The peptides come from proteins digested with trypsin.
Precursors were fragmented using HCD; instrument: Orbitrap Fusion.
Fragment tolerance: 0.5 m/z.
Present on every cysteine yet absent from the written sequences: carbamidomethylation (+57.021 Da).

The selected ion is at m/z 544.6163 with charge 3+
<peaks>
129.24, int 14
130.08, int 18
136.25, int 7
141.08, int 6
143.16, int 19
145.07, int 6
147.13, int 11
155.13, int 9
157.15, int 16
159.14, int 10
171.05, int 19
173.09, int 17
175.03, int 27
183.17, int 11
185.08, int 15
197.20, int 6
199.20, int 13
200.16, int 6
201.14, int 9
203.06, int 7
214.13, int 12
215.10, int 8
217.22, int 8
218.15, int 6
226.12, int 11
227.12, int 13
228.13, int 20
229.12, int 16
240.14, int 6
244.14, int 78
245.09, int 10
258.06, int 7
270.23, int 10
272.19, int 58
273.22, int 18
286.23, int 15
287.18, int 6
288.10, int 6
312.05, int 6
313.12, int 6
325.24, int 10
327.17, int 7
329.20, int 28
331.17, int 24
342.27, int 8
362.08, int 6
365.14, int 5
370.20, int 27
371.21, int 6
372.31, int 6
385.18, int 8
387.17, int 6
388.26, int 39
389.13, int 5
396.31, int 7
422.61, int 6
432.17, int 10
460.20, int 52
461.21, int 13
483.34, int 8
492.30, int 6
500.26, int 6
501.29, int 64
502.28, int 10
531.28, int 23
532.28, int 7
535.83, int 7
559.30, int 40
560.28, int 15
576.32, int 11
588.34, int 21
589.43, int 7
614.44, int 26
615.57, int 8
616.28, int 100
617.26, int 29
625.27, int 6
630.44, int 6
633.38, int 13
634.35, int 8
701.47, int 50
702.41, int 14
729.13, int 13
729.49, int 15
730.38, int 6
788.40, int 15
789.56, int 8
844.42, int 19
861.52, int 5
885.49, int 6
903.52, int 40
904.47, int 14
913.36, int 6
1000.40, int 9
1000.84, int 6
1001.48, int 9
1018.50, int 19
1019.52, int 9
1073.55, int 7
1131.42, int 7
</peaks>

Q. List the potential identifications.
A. RGDMVGLDSSIIGSPK (firm, 99%)

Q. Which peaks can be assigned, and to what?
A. y1-NH3 (130.08); y1 (147.13); b2-NH3 (197.20); b2 (214.13); y2 (244.14); y3-H2O (313.12); b3 (329.20); y3 (331.17); y4-H2O (370.20); y4 (388.26); y4 M+1 (389.13); b4 (460.20); b4 M+1 (461.21); y5-H2O (483.34); y5 (501.29); y5 M+1 (502.28); a5 (531.28); b5 (559.30); b5 M+1 (560.28); a6 (588.34); y6 (614.44); y6 M+1 (615.57); b6 (616.28); b6 M+1 (617.26); y7 (701.47); y7 M+1 (702.41); b7 or y15-H2O^2 (729.49); y8 (788.40); y8 M+1 (789.56); b8 (844.42); y9-H2O (885.49); y9 (903.52); y9 M+1 (904.47); b10 (1018.50); b10 M+1 (1019.52); y11 (1073.55)

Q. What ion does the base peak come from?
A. It is b6 at m/z 616.28: the first 6 residues (RGDMVG), charge 1+.